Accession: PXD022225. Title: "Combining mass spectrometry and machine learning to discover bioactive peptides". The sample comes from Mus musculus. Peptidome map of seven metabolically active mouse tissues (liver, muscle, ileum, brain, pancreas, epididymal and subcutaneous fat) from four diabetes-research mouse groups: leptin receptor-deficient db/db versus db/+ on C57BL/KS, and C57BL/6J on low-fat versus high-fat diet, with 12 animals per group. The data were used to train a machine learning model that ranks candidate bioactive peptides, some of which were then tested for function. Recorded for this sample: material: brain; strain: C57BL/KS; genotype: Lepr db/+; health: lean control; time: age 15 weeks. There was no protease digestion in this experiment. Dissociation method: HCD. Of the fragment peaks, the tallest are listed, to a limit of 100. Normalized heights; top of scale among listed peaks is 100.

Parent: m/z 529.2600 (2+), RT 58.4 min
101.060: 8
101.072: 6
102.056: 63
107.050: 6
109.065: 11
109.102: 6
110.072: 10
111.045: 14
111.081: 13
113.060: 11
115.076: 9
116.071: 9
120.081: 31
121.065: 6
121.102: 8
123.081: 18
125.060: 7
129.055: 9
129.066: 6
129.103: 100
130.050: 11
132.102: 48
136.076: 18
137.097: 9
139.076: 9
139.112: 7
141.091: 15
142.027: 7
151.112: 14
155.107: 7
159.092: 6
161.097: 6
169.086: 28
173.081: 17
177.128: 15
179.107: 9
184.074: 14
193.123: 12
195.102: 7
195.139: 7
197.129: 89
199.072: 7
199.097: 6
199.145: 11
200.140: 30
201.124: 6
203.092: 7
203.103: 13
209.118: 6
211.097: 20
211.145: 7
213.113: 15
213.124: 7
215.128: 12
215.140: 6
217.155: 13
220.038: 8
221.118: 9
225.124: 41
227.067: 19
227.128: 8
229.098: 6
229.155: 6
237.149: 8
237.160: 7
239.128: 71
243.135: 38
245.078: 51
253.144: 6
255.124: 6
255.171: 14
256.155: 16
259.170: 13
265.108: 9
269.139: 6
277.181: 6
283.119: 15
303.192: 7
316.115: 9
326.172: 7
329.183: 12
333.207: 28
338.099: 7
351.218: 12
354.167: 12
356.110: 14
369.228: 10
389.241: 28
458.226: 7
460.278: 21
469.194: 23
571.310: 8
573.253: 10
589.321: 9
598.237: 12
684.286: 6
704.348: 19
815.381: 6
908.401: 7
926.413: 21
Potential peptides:
1) [Gln->pyro-Glu]-QLEDEAKEL | 0.99
PTMs: cyclisation to pyroglutamate on the N-terminus
Elemental formula: C45H72N10O19
Precursor mass error: +7.5 ppm
Bonds covered: 6 of 8
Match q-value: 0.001
Taxon: Mus musculus
Precursor neutral mass: 1056.505 Da
Assigned peaks: 132.102 [y1 +L], 389.241 [y3 +KE], 460.278 [y4 +A], 589.321 [y5 +E], 704.348 [y6 +D], 225.124 [b2 +[Gln->pyro-Glu]-QL], 354.167 [b3 +E], 469.194 [b4 +D], 598.237 [b5 +E], 926.413 [b8 +AKE], 243.135 [y2-H2O], 571.310 [y5-H2O], 815.381 [y7-H2O], 908.401 [b8-H2O], 197.129 [a2], 326.172 [a3], 316.115 [internal DEA], 329.183 [internal EAK], 458.226 [internal EAKE], 101.072 [immonium Q], 102.056 [immonium E]